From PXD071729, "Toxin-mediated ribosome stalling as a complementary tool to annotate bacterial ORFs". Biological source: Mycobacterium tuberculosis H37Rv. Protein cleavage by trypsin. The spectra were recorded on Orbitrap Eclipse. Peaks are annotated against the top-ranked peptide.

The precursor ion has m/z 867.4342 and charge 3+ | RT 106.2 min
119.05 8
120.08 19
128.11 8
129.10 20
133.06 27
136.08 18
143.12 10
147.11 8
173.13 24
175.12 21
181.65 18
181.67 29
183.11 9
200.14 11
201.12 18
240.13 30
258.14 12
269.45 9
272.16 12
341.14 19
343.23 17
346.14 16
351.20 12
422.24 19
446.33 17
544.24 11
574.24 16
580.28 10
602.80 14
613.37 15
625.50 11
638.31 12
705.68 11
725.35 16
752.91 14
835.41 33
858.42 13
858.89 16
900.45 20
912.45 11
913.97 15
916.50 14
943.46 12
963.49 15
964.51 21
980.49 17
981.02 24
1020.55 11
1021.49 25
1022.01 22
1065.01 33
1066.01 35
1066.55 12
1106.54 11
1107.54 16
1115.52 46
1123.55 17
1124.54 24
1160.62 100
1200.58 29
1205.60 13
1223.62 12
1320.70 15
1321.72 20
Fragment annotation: immonium F = 120.08 | immonium Y = 136.08 | a2 = 173.13 | y1 = 175.12 | b2-H2O = 183.11 | b2 = 201.12 | b3-H2O = 240.13 | b3 = 258.14 | y8 = 916.50 | y18 2+ = 1021.49 | y19 2+ = 1065.01 | y20 2+ = 1115.52 | y10 = 1160.62 | y22 2+ = 1200.58
Top hit: VTGLTSGADDYMTKPFSLEELVAR
Confidence: 90%
Mods: none
Theoretical neutral mass: 2599.2840 Da
Error: -1.2 ppm
Cleavages seen: 8 of 23
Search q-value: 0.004
Protein match: Transcriptional regulatory protein TrcR (trcR, L7N689)
Taxon: Mycobacterium tuberculosis
Observed mass: 2599.281 Da